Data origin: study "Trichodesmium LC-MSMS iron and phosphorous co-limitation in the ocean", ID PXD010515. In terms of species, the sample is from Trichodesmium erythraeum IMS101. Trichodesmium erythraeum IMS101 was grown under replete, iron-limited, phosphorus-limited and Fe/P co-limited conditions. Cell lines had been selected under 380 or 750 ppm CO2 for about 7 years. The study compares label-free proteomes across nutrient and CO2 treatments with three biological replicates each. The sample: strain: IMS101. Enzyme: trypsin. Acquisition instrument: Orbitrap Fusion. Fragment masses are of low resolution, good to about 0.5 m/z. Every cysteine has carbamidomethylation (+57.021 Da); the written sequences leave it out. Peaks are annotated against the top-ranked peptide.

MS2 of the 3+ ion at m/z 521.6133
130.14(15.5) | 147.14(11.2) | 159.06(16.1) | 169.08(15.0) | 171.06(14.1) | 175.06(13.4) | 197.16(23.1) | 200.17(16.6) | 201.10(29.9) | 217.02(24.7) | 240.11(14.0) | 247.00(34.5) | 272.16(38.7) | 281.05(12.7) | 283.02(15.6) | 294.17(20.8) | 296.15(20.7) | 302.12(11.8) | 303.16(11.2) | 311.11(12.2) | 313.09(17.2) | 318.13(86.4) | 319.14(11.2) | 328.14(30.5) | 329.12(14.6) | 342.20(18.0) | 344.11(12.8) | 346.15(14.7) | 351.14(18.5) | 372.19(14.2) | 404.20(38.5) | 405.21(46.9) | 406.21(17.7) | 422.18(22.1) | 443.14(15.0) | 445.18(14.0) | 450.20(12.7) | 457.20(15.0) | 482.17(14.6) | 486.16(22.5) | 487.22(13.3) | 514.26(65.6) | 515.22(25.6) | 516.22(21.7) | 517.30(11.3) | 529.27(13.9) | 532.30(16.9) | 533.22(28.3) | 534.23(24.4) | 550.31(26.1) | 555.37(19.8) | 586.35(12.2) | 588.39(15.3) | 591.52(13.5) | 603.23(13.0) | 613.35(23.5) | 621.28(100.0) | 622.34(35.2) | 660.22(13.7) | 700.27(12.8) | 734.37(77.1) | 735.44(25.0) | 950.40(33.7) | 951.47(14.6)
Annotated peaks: 147.14 = y1; 247.00 = b2; 294.17 = y2; 311.11 = y5^2; 318.13 = b3; 351.14 = b7^2; 404.20 = y3-H2O; 405.21 = y3-NH3; 406.21 = y3-NH3+i; 422.18 = y3; 514.26 = b5; 515.22 = b5+i; 532.30 = y4-H2O; 533.22 = y4-NH3; 550.31 = y4; 613.35 = b6; 621.28 = y5; 622.34 = y5+i; 734.37 = y6; 735.44 = y6+i; 950.40 = y8; 951.47 = y8+i
Plausible peptides:
- M[Oxidation]VAPVVSEIAQQFK, 99%
Mods: oxidation on M1
Molecular formula: C70H115N17O21S
Monoisotopic mass: 1561.8174 Da
Precursor error: +0.4 ppm
Backbone bonds with an ion: 11 of 13
Source protein: Thioredoxin (Tery_3311, Q10ZA9)
Location: 46-59
Precursor neutral mass: 1561.818 Da
Stretches of unproven order: M1-V2, P4-V5